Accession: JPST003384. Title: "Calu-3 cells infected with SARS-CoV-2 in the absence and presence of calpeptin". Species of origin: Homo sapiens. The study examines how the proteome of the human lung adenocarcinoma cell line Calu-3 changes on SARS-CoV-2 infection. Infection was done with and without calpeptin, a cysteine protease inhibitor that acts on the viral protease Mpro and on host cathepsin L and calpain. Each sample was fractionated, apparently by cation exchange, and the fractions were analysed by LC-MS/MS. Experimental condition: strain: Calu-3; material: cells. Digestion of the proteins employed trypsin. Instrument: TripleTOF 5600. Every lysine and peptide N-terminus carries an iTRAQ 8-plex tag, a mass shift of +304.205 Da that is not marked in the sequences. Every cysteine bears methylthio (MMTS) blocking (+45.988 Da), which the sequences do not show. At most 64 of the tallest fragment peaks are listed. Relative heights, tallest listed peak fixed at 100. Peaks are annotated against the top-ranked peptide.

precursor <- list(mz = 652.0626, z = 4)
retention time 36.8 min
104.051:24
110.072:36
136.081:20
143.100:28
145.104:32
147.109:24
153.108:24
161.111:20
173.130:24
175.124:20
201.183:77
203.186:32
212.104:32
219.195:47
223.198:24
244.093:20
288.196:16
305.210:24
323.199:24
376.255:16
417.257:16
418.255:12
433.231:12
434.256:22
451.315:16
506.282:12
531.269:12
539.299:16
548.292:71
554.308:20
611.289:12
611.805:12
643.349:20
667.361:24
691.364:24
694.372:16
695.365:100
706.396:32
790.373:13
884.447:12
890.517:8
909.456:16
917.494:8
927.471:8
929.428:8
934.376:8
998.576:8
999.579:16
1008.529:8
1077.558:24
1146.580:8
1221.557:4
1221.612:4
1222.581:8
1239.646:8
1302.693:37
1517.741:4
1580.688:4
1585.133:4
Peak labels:
  554.308 y4+
  691.364 y5+
  1077.558 y9+
  1221.612 y11+
  790.373 y14++
  434.256 b1+
  548.292 b2+
  695.365 b3+
  927.471 b5+
  1146.580 y10-H2O+
  531.269 b2-NH3+
  909.456 b5-H2O+
  1008.529 b6-H2O+
  667.361 a3+
  104.051 imm. M
  110.072 imm. H
Suggested sequence: ENFMTVDQDGSGTVEHHELR - fairly high, 90%
Formula: C102[13C]7H169N32[15N]O39S; Calculated mass: 2604.2181 Da; Error: +1.2 ppm; Intensity explained: 34%; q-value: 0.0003; Protein's organism: Homo sapiens; Order not shown by the fragments: M4-T5, D7-D9, G10-S11, G12-E15, H17-R20